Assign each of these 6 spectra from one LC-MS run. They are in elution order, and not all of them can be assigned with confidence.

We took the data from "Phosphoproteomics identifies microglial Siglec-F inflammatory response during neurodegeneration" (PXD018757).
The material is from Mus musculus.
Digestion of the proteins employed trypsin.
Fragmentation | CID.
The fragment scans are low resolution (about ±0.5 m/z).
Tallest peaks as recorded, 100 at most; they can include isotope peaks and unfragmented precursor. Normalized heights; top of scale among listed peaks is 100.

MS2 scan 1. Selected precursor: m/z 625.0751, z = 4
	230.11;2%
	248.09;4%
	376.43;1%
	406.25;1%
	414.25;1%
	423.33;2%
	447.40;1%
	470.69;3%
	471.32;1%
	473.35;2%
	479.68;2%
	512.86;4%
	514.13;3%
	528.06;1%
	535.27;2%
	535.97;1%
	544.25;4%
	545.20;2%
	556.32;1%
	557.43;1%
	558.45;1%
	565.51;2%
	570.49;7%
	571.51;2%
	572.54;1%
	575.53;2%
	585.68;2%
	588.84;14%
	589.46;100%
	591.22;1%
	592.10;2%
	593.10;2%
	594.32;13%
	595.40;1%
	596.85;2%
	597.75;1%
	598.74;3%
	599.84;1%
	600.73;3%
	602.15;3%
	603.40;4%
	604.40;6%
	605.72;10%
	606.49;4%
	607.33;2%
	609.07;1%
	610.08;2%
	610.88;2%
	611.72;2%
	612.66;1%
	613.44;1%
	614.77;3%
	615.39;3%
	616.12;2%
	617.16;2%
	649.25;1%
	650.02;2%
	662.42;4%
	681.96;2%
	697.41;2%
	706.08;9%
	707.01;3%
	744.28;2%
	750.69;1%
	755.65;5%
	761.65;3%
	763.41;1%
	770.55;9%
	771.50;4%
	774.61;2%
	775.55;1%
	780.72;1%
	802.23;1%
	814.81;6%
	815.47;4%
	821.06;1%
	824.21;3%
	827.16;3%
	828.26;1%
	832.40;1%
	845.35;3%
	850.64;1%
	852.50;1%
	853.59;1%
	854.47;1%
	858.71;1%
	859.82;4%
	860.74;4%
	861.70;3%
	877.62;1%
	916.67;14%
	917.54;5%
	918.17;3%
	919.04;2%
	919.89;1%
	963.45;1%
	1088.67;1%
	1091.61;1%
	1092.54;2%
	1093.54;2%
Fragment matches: 544.25 b3; 570.49 y10 2+; 605.72 y11 2+; 706.08 y13 2+; 744.28 b5; 770.55 y14 2+; 827.16 y15 2+; 845.35 b6
Likeliest peptide: [TMT6plex]-QEGAETLELSADGRPVTTHTR - 0.95
PTMs: a TMT 6/10/11-plex tag on the N-terminus; Calculated mass: 2496.2771 Da; Protein: Vesicular glutamate transporter 1 (Slc17a7, Q3TXX4); Order not shown by the fragments: Q1-G3, A4-E5, L9-S10, D12-R21

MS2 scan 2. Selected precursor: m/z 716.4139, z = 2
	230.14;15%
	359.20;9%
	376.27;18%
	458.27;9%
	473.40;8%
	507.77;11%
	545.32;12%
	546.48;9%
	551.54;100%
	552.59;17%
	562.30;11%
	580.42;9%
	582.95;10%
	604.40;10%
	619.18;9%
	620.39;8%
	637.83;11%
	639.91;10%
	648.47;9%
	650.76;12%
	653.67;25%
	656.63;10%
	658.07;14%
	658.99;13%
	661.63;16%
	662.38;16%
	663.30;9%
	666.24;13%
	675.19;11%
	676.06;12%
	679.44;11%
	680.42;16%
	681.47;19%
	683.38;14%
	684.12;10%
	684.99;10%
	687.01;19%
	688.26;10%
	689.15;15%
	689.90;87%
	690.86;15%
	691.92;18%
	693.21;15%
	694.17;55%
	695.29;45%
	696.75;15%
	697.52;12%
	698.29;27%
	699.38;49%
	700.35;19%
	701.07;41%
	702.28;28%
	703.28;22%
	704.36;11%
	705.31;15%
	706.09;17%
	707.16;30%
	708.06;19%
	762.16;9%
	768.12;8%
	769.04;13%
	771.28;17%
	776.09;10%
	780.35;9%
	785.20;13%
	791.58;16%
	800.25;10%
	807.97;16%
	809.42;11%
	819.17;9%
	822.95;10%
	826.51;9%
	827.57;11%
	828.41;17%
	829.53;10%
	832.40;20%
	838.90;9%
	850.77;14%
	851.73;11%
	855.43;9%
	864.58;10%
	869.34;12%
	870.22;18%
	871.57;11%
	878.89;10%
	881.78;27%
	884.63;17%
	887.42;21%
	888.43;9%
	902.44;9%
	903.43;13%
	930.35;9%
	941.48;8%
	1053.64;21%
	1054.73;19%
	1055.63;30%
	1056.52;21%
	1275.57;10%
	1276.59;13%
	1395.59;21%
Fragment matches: 359.20 b1; 376.27 y1; 458.27 b2; 545.32 b3; 562.30 y2; 707.16 precursor-H2O 2+; 771.28 b5; 887.42 y5; 888.43 y5 13C
Likeliest peptide: [TMT6plex]-EVSPEVWK[TMT6plex] - 0.75

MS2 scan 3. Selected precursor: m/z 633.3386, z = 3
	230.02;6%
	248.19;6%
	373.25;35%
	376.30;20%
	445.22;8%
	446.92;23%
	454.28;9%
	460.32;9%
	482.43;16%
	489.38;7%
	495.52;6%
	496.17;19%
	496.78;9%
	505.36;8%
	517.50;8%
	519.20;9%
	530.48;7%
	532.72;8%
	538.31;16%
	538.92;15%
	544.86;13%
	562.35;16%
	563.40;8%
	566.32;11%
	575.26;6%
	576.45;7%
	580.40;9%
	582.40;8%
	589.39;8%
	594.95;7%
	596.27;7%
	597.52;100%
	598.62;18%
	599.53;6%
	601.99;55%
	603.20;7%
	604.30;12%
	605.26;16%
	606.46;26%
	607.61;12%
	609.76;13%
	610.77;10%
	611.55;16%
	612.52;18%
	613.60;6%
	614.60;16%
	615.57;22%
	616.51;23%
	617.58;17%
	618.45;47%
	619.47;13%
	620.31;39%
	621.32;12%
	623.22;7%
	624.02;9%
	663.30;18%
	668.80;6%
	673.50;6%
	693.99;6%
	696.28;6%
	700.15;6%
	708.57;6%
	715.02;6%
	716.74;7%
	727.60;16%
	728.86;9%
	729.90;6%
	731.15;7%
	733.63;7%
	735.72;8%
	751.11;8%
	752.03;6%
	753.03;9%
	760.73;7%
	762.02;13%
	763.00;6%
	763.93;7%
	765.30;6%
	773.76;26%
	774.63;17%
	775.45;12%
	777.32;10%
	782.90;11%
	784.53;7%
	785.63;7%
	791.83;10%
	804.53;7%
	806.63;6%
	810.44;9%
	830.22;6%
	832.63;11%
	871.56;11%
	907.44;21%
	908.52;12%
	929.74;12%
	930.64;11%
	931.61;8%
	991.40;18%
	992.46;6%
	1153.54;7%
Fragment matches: 373.25 b4 2+; 376.30 y1; 446.92 b5 2+; 454.28 y6 2+; 496.17 b6 2+; 505.36 y2; 544.86 b7 2+; 562.35 y3; 563.40 y3 13C; 618.45 b8 2+; 663.30 y4; 668.80 b9 2+; 762.02 b11 2+; 777.32 y11 2+; 810.44 y5; 907.44 y6; 908.52 y6 13C; 991.40 b6; 992.46 b6 13C; 1153.54 y8
Likeliest peptide: [TMT6plex]-DREDFVPFTGEK[TMT6plex] - 0.98
PTMs: a TMT 6/10/11-plex tag on the N-terminus and a TMT 6/10/11-plex tag on K12; Calculated mass: 1896.9987 Da; Protein: Tropomodulin-2 (Tmod2, Q9JKK7); Order not shown by the fragments: R2-D4

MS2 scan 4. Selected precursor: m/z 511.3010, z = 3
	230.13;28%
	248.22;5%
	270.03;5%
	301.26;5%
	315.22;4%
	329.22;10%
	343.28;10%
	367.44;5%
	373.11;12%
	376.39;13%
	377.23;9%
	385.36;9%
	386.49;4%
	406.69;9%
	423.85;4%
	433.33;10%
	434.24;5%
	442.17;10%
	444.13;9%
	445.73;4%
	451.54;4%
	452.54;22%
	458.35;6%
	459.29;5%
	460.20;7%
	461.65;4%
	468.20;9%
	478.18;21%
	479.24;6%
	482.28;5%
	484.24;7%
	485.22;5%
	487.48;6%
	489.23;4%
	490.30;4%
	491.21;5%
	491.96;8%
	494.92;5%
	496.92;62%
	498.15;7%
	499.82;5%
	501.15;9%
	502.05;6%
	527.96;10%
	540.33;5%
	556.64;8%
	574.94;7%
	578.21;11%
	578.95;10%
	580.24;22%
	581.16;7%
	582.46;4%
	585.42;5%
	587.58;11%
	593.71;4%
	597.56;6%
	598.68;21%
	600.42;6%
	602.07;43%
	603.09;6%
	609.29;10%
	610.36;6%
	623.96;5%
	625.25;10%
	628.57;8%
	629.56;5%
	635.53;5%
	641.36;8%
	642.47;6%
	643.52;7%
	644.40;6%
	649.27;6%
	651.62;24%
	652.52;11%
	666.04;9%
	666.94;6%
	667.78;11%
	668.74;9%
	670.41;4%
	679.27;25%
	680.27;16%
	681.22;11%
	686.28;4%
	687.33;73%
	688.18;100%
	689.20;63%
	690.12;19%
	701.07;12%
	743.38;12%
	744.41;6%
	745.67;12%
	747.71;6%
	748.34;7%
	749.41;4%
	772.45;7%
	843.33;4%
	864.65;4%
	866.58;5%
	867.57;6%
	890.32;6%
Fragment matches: 373.11 y3; 478.18 b2; 527.96 y9 2+; 578.21 y10 2+; 580.24 b8 2+; 679.27 b10 2+; 743.38 b5; 744.41 b5 13C
Likeliest peptide: [TMT6plex]-FTPPAFIRPTR - 0.70

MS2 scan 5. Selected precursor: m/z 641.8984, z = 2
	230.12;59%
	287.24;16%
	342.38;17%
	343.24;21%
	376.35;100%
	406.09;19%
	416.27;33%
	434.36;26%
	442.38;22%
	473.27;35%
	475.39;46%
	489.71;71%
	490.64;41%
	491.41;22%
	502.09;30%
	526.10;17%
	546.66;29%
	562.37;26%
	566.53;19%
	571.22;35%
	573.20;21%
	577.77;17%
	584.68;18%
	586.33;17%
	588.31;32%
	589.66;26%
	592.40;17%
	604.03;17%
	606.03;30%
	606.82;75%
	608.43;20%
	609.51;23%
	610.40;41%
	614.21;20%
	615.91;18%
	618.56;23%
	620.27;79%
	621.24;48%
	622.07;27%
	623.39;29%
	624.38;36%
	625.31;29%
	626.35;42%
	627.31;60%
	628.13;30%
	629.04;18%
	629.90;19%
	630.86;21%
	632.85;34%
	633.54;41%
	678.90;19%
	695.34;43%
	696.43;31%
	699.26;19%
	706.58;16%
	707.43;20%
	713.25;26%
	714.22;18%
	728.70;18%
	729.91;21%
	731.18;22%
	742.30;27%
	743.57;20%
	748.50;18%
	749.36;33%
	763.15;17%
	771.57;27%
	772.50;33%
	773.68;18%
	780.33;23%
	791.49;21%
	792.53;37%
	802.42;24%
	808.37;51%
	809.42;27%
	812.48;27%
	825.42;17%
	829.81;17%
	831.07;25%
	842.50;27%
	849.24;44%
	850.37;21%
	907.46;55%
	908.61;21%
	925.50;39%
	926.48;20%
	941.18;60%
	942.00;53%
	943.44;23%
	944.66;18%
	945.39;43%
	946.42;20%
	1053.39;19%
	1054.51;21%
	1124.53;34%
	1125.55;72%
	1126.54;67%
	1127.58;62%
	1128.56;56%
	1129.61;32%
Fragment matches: 287.24 b1; 376.35 y1; 406.09 a2; 416.27 b2-H2O; 434.36 b2; 473.27 b3-H2O; 475.39 y2; 588.31 y3; 632.85 precursor-H2O 2+; 695.34 b5; 792.53 y5; 808.37 b6; 809.42 b6 13C; 849.24 y6; 850.37 y6 13C; 907.46 b7; 908.61 b7 13C
Likeliest peptide: [TMT6plex]-GFGFGLVK[TMT6plex] - 0.65

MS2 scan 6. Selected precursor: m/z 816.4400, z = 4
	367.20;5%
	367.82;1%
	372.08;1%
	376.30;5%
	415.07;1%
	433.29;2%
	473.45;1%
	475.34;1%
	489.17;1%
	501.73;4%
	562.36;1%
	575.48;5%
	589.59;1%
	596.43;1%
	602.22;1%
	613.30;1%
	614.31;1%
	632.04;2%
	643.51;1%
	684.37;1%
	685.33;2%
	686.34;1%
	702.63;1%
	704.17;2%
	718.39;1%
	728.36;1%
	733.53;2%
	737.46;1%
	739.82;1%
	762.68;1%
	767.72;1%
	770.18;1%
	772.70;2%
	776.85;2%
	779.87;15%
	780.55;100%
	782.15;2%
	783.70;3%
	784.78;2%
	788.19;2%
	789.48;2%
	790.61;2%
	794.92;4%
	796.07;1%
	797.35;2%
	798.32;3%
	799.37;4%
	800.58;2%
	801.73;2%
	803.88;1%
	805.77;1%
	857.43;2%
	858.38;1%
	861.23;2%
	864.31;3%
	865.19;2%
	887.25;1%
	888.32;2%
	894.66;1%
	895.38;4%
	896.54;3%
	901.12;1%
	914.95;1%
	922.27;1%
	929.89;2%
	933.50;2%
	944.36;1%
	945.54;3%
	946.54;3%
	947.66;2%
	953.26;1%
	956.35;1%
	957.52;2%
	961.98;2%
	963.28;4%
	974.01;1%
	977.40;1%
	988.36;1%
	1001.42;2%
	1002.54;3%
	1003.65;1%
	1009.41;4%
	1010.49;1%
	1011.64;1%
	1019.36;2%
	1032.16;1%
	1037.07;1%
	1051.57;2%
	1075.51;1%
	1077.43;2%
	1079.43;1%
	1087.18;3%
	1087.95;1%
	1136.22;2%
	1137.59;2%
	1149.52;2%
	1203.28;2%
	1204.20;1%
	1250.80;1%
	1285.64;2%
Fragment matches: -
Likeliest peptide: no peptide assigned